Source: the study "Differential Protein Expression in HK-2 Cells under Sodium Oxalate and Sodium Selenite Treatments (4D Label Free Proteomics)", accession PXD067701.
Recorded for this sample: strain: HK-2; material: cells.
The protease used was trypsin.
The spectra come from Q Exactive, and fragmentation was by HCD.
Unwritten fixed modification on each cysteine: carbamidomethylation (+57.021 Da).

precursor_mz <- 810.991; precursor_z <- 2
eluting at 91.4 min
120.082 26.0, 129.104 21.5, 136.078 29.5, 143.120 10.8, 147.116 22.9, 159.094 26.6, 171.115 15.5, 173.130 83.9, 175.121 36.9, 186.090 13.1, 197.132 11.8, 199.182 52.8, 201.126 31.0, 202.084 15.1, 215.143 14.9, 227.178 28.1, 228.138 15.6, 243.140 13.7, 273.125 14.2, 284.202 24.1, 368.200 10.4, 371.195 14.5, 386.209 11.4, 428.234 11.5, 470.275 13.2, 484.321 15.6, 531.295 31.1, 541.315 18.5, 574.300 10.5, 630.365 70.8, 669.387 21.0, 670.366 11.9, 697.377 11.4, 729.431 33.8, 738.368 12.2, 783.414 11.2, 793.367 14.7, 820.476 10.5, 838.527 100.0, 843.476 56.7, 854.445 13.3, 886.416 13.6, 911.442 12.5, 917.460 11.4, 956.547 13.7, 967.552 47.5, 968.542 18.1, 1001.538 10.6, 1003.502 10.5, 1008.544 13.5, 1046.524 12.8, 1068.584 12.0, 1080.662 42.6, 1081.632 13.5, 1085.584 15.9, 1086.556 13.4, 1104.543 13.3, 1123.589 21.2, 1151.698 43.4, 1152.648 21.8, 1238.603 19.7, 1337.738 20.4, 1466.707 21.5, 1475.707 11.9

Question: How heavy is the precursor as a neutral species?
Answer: The neutral mass is 1619.967 Da, from (m/z − 1.00728) × 2.

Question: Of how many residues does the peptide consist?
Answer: The peptide has 14 residues.

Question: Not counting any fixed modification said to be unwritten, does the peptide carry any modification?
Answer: Modifications to report: none.

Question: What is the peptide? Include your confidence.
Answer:
- GLLWALEPEKPLVR (prob. 0.99)

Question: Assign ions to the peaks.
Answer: 143.120 a2 | 159.094 imm W | 171.115 b2 | 175.121 y1 | 284.202 b3 | 470.275 b4 | 484.321 y4 | 541.315 b5 | 669.387 y11²⁺ | 838.527 y7 | 967.552 y8 | 1080.662 y9 | 1151.698 y10 | 1337.738 y11

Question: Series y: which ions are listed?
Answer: y1, y4, y7, y8, y9, y10 and y11.

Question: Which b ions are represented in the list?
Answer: b2, b3, b4 and b5.

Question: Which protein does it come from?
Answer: Acyl-coenzyme A thioesterase 1 (ACOT1, Q86TX2), residues 79 to 92; it is shared, with other genes numbering 1.